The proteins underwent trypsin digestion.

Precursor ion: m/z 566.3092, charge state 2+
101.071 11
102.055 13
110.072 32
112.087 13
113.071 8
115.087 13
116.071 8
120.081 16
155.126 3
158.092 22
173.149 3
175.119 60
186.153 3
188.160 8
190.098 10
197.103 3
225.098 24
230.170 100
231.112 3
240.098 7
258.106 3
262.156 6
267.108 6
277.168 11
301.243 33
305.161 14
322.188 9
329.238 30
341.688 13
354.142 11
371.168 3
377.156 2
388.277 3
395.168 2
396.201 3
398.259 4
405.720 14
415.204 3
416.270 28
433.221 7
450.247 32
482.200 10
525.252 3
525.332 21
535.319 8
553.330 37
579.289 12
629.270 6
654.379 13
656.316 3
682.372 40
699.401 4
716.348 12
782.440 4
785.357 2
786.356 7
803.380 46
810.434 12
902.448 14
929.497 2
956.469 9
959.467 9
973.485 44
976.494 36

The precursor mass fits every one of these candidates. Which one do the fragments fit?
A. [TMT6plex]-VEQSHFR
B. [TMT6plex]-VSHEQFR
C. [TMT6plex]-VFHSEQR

[TMT6plex]-VSHEQFR (B). Matched b and y ions by option: 6 for A, 13 for B and 4 for C.

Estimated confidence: 0.99
Fragment matches: 101.071 [Q immonium], 102.055 [E immonium], 110.072 [H immonium], 112.087 [R-NH3 immonium], 120.081 [F immonium], 158.092 [y(1)-NH3], 175.119 [y(1)], 197.103 [int SH-CO], 225.098 [int SH], 230.170 [whole tag], 240.098 [int EQ-H2O], 258.106 [int EQ], 267.108 [int HE], 301.243 [a(1)], 305.161 [y(2)-NH3], 322.188 [y(2)], 329.238 [b(1)], 341.688 [b(4)++], 354.142 [int SHE], 377.156 [int HEQ-H2O], 388.277 [a(2)], 395.168 [int HEQ], 398.259 [b(2)-H2O], 405.720 [b(5)++], 416.270 [b(2)], 433.221 [y(3)-NH3], 450.247 [y(3)], 482.200 [int SHEQ], 525.332 [a(3)], 535.319 [b(3)-H2O], 553.330 [b(3)], 579.289 [y(4)], 654.379 [a(4)], 682.372 [b(4)], 716.348 [y(5)], 782.440 [a(5)], 786.356 [y(6)-NH3], 803.380 [y(6)], 810.434 [b(5)]